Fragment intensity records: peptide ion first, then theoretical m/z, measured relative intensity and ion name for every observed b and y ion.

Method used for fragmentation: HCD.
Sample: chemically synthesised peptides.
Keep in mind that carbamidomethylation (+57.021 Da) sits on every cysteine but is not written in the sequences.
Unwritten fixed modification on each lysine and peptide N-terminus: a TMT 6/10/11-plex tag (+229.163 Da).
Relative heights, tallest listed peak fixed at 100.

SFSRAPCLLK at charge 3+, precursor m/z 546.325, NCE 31
188.642 -- 3.2 = y1 2+
317.202 -- 8.6 = b1
354.206 -- 46.2 = b4 2+
376.276 -- 100.0 = y1
389.724 -- 24.7 = b5 2+
430.267 -- 38.7 = y5 2+
438.250 -- 11.8 = b6 2+
464.271 -- 16.1 = b2
465.786 -- 8.6 = y6 2+
489.360 -- 77.4 = y2
518.266 -- 8.6 = b7 2+
551.303 -- 8.6 = b3
574.808 -- 14.0 = b8 2+
587.352 -- 8.6 = y8 2+
602.444 -- 36.5 = y3
631.350 -- 26.9 = b9 2+
660.887 -- 14.0 = y9 2+
707.404 -- 9.7 = b4
859.527 -- 45.2 = y5
930.564 -- 17.2 = y6
1261.693 -- 5.4 = b9

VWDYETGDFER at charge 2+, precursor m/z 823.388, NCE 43
175.119 -- 100.0 = y1
304.162 -- 10.0 = y2
329.239 -- 63.0 = b1
451.230 -- 92.0 = y3
515.318 -- 13.0 = b2
566.257 -- 4.0 = y4
623.278 -- 8.0 = y5
630.345 -- 67.0 = b3
724.326 -- 15.0 = y6
793.408 -- 13.0 = b4
853.369 -- 3.0 = y7
922.451 -- 12.0 = b5
1016.432 -- 25.0 = y8
1023.498 -- 1.0 = b6
1131.459 -- 3.0 = y9
1195.547 -- 6.0 = b8
1317.538 -- 6.0 = y10
1471.658 -- 2.0 = b10

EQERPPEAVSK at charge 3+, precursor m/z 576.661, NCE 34
359.213 -- 26.0 = b1
376.276 -- 16.0 = y1
386.711 -- 100.0 = b4 2+
430.258 -- 10.0 = y6 2+
435.238 -- 3.0 = b5 2+
463.308 -- 69.0 = y2
478.784 -- 80.0 = y7 2+
487.271 -- 19.0 = b2
548.285 -- 60.0 = b7 2+
556.835 -- 37.0 = y8 2+
562.376 -- 38.0 = y3
583.804 -- 13.0 = b8 2+
616.314 -- 28.0 = b3
621.356 -- 7.0 = y9 2+
633.413 -- 60.0 = y4
676.854 -- 13.0 = b10 2+
685.385 -- 36.0 = y10 2+
762.456 -- 11.0 = y5
772.415 -- 18.0 = b4
859.509 -- 15.0 = y6
956.561 -- 35.0 = y7

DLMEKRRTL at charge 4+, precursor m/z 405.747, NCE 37
132.102 -- 3.0 = y1
233.150 -- 3.0 = y2
273.180 -- 1.0 = y4 2+
301.541 -- 15.0 = y5 3+
345.197 -- 100.0 = b1
388.236 -- 36.0 = y7 3+
389.251 -- 4.0 = y3
411.246 -- 5.0 = b6 3+
425.930 -- 20.0 = y8 3+
458.281 -- 56.0 = b2
463.280 -- 4.0 = b7 3+
496.962 -- 2.0 = b8 3+
538.315 -- 3.0 = b5 2+
581.850 -- 3.0 = y7 2+
589.322 -- 15.0 = b3
616.365 -- 2.0 = b6 2+
718.364 -- 12.0 = b4

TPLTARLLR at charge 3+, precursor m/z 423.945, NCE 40
175.119 -- 50.0 = y1
201.147 -- 6.0 = y3 2+
279.198 -- 1.0 = y4 2+
288.203 -- 10.0 = y2
314.716 -- 4.0 = y5 2+
331.218 -- 100.0 = b1
365.240 -- 3.0 = y6 2+
401.287 -- 16.0 = y3
421.782 -- 4.0 = y7 2+
428.271 -- 2.0 = b2
435.274 -- 15.0 = b6 2+
470.309 -- 37.0 = y8 2+
491.816 -- 2.0 = b7 2+
541.355 -- 22.0 = b3
548.358 -- 2.0 = b8 2+
628.425 -- 1.0 = y5
642.402 -- 6.0 = b4
713.440 -- 15.0 = b5
729.473 -- 3.0 = y6
842.557 -- 2.0 = y7
939.610 -- 4.0 = y8

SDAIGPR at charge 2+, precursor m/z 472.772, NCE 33
175.119 -- 29.0 = y1
272.172 -- 8.0 = y2
317.202 -- 7.0 = b1
329.193 -- 11.0 = y3
432.229 -- 100.0 = b2
442.277 -- 9.0 = y4
503.266 -- 74.0 = b3
513.314 -- 98.0 = y5
616.350 -- 58.0 = b4
628.341 -- 10.0 = y6
673.372 -- 69.0 = b5

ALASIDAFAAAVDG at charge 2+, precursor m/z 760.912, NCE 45
191.066 -- 5.0 = y2
301.207 -- 14.0 = b1
414.291 -- 18.0 = b2
485.328 -- 37.0 = b3
572.361 -- 57.0 = b4
685.445 -- 13.0 = b5
800.472 -- 100.0 = b6
871.509 -- 86.0 = b7
1018.577 -- 5.0 = b8
1089.614 -- 3.0 = b9

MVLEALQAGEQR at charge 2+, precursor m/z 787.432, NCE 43
175.119 -- 45.0 = y1
303.178 -- 53.0 = y2
361.211 -- 100.0 = b1
432.220 -- 2.0 = y3
460.279 -- 55.0 = b2
489.242 -- 6.0 = y4
560.279 -- 9.0 = y5
573.363 -- 26.0 = b3
688.337 -- 4.0 = y6
702.406 -- 45.0 = b4
801.421 -- 4.0 = y7
872.458 -- 14.0 = y8
886.527 -- 9.0 = b6
1001.501 -- 5.0 = y9
1014.586 -- 3.0 = b7
1114.585 -- 8.0 = y10
1213.654 -- 5.0 = y11

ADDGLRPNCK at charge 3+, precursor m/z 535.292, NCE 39
301.207 -- 15.0 = b1
374.205 -- 18.0 = y4 2+
376.276 -- 17.0 = y1
416.234 -- 30.0 = b2
429.238 -- 17.0 = b6 2+
477.764 -- 15.0 = b7 2+
531.261 -- 54.0 = b3
534.785 -- 15.0 = b8 2+
536.306 -- 19.0 = y2
537.308 -- 100.0 = y7 2+
588.283 -- 35.0 = b4
594.821 -- 33.0 = y8 2+
650.349 -- 13.0 = y3
652.335 -- 6.0 = y9 2+
701.367 -- 16.0 = b5
747.402 -- 59.0 = y4
954.521 -- 5.0 = b7

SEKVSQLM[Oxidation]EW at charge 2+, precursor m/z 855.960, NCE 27
205.097 -- 3.0 = y1
317.202 -- 3.0 = b1
334.140 -- 2.0 = y2
446.245 -- 7.0 = b2
481.175 -- 7.0 = y3
495.305 -- 7.0 = b5 2+
559.335 -- 29.0 = b6 2+
594.259 -- 4.0 = y4
615.877 -- 51.0 = b7 2+
689.394 -- 54.0 = b8 2+
753.916 -- 100.0 = b9 2+
803.503 -- 8.0 = b3
809.350 -- 2.0 = y6
902.571 -- 15.0 = b4
989.603 -- 9.0 = b5
1117.662 -- 15.0 = b6
1230.746 -- 15.0 = b7
1265.676 -- 4.0 = y8
1377.781 -- 4.0 = b8
1394.719 -- 2.0 = y9

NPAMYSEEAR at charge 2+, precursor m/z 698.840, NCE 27
175.119 -- 21.0 = y1
246.156 -- 83.0 = y2
344.213 -- 100.0 = b1
375.199 -- 19.0 = y3
441.266 -- 3.0 = b2
504.241 -- 2.0 = y4
512.303 -- 10.0 = b3
527.237 -- 4.0 = y9 2+
591.273 -- 5.0 = y5
643.344 -- 17.0 = b4
754.337 -- 7.0 = y6
806.407 -- 15.0 = b5
885.377 -- 6.0 = y7
893.439 -- 6.0 = b6
956.414 -- 3.0 = y8
1022.481 -- 19.0 = b7
1053.467 -- 79.0 = y9
1151.524 -- 49.0 = b8
1222.561 -- 12.0 = b9